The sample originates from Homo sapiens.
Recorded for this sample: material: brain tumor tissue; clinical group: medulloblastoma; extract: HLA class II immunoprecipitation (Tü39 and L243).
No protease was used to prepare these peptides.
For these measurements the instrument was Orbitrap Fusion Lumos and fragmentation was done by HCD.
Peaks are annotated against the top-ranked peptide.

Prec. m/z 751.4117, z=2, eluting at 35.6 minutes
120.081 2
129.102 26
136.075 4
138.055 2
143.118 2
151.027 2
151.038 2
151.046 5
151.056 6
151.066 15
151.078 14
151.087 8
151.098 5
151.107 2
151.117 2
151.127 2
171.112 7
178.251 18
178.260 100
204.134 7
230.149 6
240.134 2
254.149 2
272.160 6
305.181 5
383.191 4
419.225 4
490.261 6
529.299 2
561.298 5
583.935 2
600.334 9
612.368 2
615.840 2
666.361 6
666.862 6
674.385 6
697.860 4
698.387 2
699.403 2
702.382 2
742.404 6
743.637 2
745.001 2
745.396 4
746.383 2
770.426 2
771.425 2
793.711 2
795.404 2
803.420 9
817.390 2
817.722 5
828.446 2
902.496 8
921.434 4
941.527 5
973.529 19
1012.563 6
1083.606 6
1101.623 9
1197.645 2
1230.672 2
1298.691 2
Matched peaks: 204.134: y2+ +KG, 305.181: y3+ +T, 419.225: y4+ +N, 490.261: y5+ +A, 561.298: y6+ +A, 674.385: y7+ +L, 803.420: y8+ +E, 902.496: y9+ +V, 973.529: y10+ +A, 1101.623: y11+ +K, 1230.672: y12+ +E, 615.840: y12++, 666.361: y13++ +T, 171.112: b2+ +VA, 272.160: b3+ +T, 529.299: b5+ +EK, 600.334: b6+ +A, 699.403: b7+ +V, 828.446: b8+ +E, 941.527: b9+ +L, 1012.563: b10+ +A, 1083.606: b11+ +A, 1197.645: b12+ +N, 1298.691: b13+ +T, 254.149: b3-H2O+, 383.191: b4-H2O+, 143.118: a2+, 742.404: p-H2O++, 666.862: y13++ isotope
Shortlist:
* VATEKAVELAANTKG (very high)
Formula: C64H112N18O23 | Precursor mass error: -3.9 ppm | Bond coverage: 12 of 14 | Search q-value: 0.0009 | From protein: Transketolase (TKT, P29401) | Position in protein: 452-466 | Species: Homo sapiens | Observed mass: 1500.809 Da | Residues the ladder does not order: V1-A2, K14-G15